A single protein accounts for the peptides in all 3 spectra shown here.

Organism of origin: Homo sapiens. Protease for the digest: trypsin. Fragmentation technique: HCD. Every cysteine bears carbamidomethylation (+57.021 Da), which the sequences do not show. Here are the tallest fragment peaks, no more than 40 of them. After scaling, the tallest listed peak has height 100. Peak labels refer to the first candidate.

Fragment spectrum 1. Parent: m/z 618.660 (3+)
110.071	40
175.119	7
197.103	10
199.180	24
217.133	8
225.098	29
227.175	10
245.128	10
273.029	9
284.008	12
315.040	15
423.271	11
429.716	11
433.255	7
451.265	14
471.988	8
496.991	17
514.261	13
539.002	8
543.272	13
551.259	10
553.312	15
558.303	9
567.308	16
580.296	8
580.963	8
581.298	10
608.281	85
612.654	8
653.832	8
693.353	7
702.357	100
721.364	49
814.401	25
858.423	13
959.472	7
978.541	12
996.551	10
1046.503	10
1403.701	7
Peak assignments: 175.119 [y1], 551.259 [y5], 608.281 [y6], 721.364 [y7], 858.423 [y8], 429.716 [y8^2+], 959.472 [y9], 1046.503 [y10], 580.296 [y11^2+], 653.832 [y12^2+], 1403.701 [y13], 702.357 [y13^2+], 514.261 [y14^3+], 814.401 [y15^2+], 543.272 [y15^3+], 580.963 [y16^3+], 227.175 [b2], 451.265 [b4], 996.551 [b9], 567.308 [b10^2+], 693.353 [y13-H2O^2+], 433.255 [b4-H2O], 217.133 [b4-H2O^2+], 978.541 [b9-H2O], 558.303 [b10-H2O^2+], 199.180 [a2], 423.271 [a4], 612.654 [p-H2O^3+], 197.103 [int(SH-CO)], 225.098 [int(SH)], 245.128 [int(PF)], 110.071 [imm. H], 581.298 [y16^3+ isotope]
Plausible peptides:
1. LLSHPFLSTHLGSSMAR (firm)

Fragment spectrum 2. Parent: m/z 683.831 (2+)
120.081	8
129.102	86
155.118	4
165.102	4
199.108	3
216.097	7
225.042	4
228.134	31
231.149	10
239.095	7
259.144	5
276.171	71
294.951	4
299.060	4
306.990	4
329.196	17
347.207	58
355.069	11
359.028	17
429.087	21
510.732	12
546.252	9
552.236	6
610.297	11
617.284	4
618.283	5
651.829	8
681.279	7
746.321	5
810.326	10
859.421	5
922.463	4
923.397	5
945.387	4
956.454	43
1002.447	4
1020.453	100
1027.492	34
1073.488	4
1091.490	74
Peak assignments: 552.236 [y4], 681.279 [y5], 810.326 [y6], 923.397 [y7], 1020.453 [y8], 510.732 [y8^2+], 610.297 [y10^2+], 276.171 [b2], 347.207 [b3], 1091.490 [b9], 546.252 [b9^2+], 129.102 [y1-H2O], 746.321 [y6-CH4SO], 956.454 [y8-CH4SO], 1002.447 [y8-H2O], 1027.492 [y9-CH4SO], 259.144 [b2-NH3], 329.196 [b3-H2O], 1073.488 [b9-H2O], 651.829 [p-CH4SO^2+], 120.081 [imm. F]
Plausible peptides:
1. FKAPIEEM(+15.99)EEK (firm)

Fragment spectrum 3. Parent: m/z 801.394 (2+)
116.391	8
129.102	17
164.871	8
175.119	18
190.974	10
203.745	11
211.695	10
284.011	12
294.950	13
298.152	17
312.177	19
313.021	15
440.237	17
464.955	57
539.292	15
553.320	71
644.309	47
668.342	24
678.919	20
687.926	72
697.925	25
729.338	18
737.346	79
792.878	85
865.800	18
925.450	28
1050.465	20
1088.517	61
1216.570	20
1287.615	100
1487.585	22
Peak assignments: 175.119 [y1], 312.177 [y2], 440.237 [y3], 553.320 [y4], 668.342 [y5], 925.450 [y7], 1088.517 [y8], 1216.570 [y9], 1287.615 [y10], 644.309 [y10^2+], 737.346 [y11^2+], 298.152 [b2-NH3], 792.878 [p-NH3^2+]
Plausible peptides:
1. KWAQYEQDLQHR (firm)

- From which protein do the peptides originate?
  Protein phosphatase 1 regulatory inhibitor subunit 16B (PPP1R16B, Q96T49).

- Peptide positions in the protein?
  KWAQYEQDLQHR (36-47), LLSHPFLSTHLGSSMAR (492-508), FKAPIEEMEEK (549-559).

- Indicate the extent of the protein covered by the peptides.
  7%, that is 40 of 567 residues.